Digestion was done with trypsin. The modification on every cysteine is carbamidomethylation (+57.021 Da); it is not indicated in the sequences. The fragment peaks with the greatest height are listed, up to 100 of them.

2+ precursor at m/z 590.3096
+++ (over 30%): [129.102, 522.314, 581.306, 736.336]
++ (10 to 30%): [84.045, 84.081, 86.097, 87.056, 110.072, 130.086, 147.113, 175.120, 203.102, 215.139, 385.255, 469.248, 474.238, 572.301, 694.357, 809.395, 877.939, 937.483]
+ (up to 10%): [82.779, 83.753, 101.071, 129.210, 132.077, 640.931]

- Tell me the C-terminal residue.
  Arginine, written R.

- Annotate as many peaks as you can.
  - 175.120: y1
- 385.255: y3
- 522.314: y4
- 694.357: y6
- 809.395: y7
- 937.483: y8
- 469.248: y8^2+
- 215.139: a2
- 581.306: parent-18^2+
- 84.045: imm(E-18)
- 84.081: imm(K-17)
- 86.097: imm(L/I)
- 110.072: imm(H)

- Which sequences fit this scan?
  ELKDGDHPLR
Confidence: 99%

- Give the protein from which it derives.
  Eukaryotic translation initiation factor NCBP (NCBP, Q9FK59), residues 37 to 46.